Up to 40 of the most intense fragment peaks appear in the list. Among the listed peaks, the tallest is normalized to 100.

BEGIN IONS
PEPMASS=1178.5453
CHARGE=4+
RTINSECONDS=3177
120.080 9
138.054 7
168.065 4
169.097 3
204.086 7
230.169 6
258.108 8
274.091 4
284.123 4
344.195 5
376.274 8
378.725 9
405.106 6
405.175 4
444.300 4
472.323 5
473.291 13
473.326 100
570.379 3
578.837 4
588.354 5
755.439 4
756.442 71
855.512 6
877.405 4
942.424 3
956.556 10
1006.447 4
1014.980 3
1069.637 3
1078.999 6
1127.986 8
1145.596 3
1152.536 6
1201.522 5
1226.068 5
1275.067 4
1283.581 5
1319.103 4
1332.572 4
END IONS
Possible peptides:
1) (tmt)-GSVPGK(tmt)GDAS(ph)DEDEENEFFDAC(cam)EDVQEFITVPADPK(tmt)	0.90
Modified residues: a TMT 6/10/11-plex tag on the N-terminus, a TMT 6/10/11-plex tag on K6, phosphorylation on S10, carbamidomethylation on C22 and a TMT 6/10/11-plex tag on K36
Elemental formula: C192[13C]12H308N44[15N]3O76PS
Calculated mass: 4710.1453 Da
Explained intensity: 86%
Bond coverage: 15 of 35
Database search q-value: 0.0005
Protein's organism: Danio rerio
Residues the ladder does not order: G1-V3, P4-D8, A9-D13, N16-E17, A21-F28, P32-A33
Fragment matches:
120.080  imm(F)
169.097  internal-PA
230.169  cleaved tag
258.108  internal-QE
284.123  internal-PAD
376.274  y1
378.725  y5²⁺
405.106  internal-C(cam)ED
405.175  internal-QEF
473.291  b3
473.326  y2
578.837  b8²⁺
588.354  y3
756.442  y5
855.512  y6
877.405  b13²⁺
956.556  y7
1006.447  b15²⁺
1069.637  y8
1078.999  b17-H3PO4²⁺
1127.986  b17²⁺
1152.536  b18-H3PO4²⁺
1201.522  b18²⁺
1226.068  b19-H3PO4²⁺
1275.067  b19²⁺
1283.581  b20-H3PO4²⁺
1319.103  b21-H3PO4²⁺
1332.572  b20²⁺

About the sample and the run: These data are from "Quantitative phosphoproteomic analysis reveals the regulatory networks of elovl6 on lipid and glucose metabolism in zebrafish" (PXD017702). Origin (species): Danio rerio. Experimental condition: material: liver; extract: IMAC phosphopeptide enrichment; tmt mix: wild type and elovl6 knockout livers. Digestion of the proteins employed trypsin. These are HCD spectra acquired on Q Exactive Plus.